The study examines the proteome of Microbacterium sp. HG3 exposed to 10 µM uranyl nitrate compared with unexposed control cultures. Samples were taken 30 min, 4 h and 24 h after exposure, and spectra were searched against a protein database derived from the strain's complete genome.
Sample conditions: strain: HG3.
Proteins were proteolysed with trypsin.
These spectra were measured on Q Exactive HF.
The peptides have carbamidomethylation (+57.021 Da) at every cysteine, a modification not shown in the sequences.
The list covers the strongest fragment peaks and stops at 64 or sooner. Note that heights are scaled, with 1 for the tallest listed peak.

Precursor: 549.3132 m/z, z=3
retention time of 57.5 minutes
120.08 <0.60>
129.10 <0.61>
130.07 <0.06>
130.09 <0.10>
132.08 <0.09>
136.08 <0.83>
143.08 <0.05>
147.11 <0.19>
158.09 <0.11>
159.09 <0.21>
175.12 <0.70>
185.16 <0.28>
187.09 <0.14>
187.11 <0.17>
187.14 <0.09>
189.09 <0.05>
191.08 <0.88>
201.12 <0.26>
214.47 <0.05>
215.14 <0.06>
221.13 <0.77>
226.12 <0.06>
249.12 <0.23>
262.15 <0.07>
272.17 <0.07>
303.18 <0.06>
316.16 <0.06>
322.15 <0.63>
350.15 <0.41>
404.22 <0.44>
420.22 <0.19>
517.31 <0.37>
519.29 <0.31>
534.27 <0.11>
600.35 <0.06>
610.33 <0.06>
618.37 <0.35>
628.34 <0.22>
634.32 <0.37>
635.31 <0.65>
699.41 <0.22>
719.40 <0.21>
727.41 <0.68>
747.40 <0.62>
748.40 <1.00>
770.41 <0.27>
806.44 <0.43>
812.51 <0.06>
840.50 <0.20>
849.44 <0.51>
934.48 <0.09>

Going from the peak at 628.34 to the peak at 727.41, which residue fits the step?
The gap comes to 99.07. The residue that fits is valine (V), residue mass 99.07.

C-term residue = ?
Arginine, symbol R.

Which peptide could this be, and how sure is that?
GVDRLSVLSTTLTQR, probability 99%

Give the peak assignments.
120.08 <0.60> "?"
129.10 <0.61> "a2"
130.07 <0.06> "?"
130.09 <0.10> "?"
132.08 <0.09> "?"
136.08 <0.83> "?"
143.08 <0.05> "?"
147.11 <0.19> "?"
158.09 <0.11> "y1-NH3"
159.09 <0.21> "?"
175.12 <0.70> "y1"
185.16 <0.28> "?"
187.09 <0.14> "?"
187.11 <0.17> "?"
187.14 <0.09> "?"
189.09 <0.05> "?"
191.08 <0.88> "?"
201.12 <0.26> "?"
214.47 <0.05> "?"
215.14 <0.06> "?"
221.13 <0.77> "?"
226.12 <0.06> "?"
249.12 <0.23> "?"
262.15 <0.07> "b5-H2O++"
272.17 <0.07> "?"
303.18 <0.06> "y2"
316.16 <0.06> "?"
322.15 <0.63> "?"
350.15 <0.41> "?"
404.22 <0.44> "y3"
420.22 <0.19> "?"
517.31 <0.37> "y4"
519.29 <0.31> "?"
534.27 <0.11> "?"
600.35 <0.06> "y5-H2O"
610.33 <0.06> "b6-H2O"
618.37 <0.35> "y5"
628.34 <0.22> "b6"
634.32 <0.37> "?"
635.31 <0.65> "?"
699.41 <0.22> "a7"
719.40 <0.21> "y6"
727.41 <0.68> "b7"
747.40 <0.62> "?"
748.40 <1.00> "?"
770.41 <0.27> "?"
806.44 <0.43> "y7"
812.51 <0.06> "?"
840.50 <0.20> "b8"
849.44 <0.51> "?"
934.48 <0.09> "?"
Likely also present: YWIDVSGTR, 2+, precursor 548.78. Ions: b2 350.15, y4 420.22, y5 519.29, y6 634.32, y7 747.40